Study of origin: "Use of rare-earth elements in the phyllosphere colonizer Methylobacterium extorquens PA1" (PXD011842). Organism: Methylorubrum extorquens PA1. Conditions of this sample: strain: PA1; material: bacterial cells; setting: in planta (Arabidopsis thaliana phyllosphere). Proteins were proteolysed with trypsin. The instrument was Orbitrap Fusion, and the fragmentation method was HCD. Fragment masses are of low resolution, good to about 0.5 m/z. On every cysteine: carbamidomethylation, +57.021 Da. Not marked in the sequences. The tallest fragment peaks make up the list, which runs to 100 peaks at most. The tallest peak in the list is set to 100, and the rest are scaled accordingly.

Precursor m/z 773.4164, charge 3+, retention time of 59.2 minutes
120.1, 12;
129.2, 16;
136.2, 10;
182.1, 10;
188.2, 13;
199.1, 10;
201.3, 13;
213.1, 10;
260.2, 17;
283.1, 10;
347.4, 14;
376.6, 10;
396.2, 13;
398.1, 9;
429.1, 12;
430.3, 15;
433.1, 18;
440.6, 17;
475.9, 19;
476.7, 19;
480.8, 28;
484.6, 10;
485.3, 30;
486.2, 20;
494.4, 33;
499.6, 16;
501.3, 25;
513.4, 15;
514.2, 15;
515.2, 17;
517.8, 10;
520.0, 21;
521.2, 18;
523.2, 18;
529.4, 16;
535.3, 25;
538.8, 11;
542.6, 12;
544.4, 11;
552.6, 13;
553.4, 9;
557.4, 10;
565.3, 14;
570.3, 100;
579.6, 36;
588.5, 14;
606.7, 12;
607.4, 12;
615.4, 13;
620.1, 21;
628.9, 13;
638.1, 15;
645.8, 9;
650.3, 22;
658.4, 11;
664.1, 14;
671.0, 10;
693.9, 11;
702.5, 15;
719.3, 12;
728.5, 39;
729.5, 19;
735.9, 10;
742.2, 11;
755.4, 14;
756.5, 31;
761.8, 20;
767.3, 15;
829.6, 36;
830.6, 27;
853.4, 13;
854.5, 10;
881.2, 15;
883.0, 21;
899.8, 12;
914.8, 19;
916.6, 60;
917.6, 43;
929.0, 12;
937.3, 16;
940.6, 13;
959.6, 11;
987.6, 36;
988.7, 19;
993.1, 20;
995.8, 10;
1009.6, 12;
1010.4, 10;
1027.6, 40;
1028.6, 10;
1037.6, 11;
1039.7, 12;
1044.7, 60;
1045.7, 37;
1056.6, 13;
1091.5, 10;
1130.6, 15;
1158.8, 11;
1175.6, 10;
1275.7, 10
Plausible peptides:
1. TSEQLRNSASTVQSTLNAAVLK	0.99
Calculated monoisotopic mass: 2317.2238 Da
Mass error: +1.6 ppm
Explained intensity: 32%
Cleavages seen: 10 of 21
Species: Methylorubrum extorquens
Order not fixed by the main ion series: T1-Q4, L5-A9, S10-T11, S14-T15, A19-V20, L21-K22
Fragment assignments: [(129.2, "y1-18"), (260.2, "y2"), (430.3, "y4"), (494.4, "b9^2"), (501.3, "y5"), (588.5, "b11^2"), (615.4, "y6"), (638.1, "b12^2"), (728.5, "y7"), (729.5, "y7 isotope"), (829.6, "y8 or b7"), (916.6, "y9"), (917.6, "y9 isotope"), (937.3, "y18^2"), (987.6, "b9"), (988.7, "b9 isotope"), (1027.6, "y10-17"), (1028.6, "y10-17 isotope"), (1044.7, "y10"), (1045.7, "y10 isotope"), (1056.6, "b10-18 or y20-18^2"), (1175.6, "b11")]